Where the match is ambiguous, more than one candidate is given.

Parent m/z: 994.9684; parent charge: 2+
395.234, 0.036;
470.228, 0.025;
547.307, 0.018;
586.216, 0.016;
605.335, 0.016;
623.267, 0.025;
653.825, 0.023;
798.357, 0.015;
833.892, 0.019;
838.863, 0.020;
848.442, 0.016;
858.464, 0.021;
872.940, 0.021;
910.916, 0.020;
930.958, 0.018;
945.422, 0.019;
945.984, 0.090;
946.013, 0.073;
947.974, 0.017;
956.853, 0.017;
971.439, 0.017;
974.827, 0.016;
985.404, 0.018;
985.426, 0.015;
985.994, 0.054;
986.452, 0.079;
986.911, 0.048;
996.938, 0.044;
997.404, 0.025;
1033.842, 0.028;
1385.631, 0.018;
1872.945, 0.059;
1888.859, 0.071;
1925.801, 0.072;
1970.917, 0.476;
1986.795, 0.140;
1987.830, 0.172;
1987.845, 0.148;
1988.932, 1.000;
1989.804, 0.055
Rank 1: EPVVTPQDLEGPGRAES[Phospho]K (weak); EPVVT[Phospho]PQDLEGPGRAESK (very weak)
These differ only in where the modification sits.
Precursor neutral mass: 1987.922 Da
Assignments (top candidate): b6-H2O (605.335) | b17-H3PO4(2+) (872.940) | prec-H3PO4(2+) (945.984) | prec-NH3(2+) (986.452) | prec (1988.932)

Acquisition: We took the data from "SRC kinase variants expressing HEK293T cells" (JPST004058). Sample species: Homo sapiens. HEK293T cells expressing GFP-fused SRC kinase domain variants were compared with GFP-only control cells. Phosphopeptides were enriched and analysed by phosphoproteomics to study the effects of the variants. Recorded for this sample: strain: HEK293T; material: cell lysate; extract: TiO2 phosphopeptide enrichment; genotype: GFP only (control). The enzyme used for digestion was trypsin.